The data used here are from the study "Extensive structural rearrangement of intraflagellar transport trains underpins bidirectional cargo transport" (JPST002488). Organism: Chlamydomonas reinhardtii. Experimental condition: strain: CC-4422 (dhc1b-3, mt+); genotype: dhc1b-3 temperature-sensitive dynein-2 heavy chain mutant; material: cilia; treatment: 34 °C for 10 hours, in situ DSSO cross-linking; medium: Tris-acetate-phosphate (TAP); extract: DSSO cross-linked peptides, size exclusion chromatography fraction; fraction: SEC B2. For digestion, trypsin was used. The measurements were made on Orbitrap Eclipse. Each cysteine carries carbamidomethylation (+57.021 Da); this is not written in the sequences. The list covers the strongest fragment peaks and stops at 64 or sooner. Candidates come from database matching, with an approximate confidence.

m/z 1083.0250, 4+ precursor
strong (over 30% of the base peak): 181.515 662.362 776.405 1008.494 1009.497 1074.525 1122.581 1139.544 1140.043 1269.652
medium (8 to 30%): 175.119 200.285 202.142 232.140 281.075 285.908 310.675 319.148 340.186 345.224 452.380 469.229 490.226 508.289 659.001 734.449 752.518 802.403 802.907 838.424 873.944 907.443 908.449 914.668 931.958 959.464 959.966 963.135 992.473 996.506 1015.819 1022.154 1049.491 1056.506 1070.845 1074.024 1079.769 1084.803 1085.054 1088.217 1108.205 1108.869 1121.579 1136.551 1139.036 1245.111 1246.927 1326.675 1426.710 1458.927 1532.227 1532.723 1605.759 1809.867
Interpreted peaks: 175.12 is y1; 232.14 is y2; 340.19 is int PLE; 345.22 is y3; 469.23 is int PLEE; 508.29 is y4; 662.36 is y6; 776.41 is y7; 802.40 is b14^2; 802.91 is b14^2+i; 907.44 is y8; 959.46 is b18^2; 959.97 is b18^2+i; 1008.49 is y9; 1009.50 is y9+i; 1121.58 is y10; 1122.58 is y10+i; 1139.04 is b21^2; 1139.54 is b21^2+i; 1140.04 is b21^2+2i; 1426.71 is y13
What it could be:
1. DGVKHPAVEHWSFIAADGVEMPLEEGTSAFITMNPGYIGR (0.90)
PTMs: none | Chemical formula: C194H290N50O59S2 | Calculated monoisotopic mass: 4328.0671 Da | Cleavages seen: 13 of 39 | Neutral mass: 4328.071 Da | Order taken from the database: D1-I14, A15-G18, V19-M21, P22-T27, S28-F30, P35-G36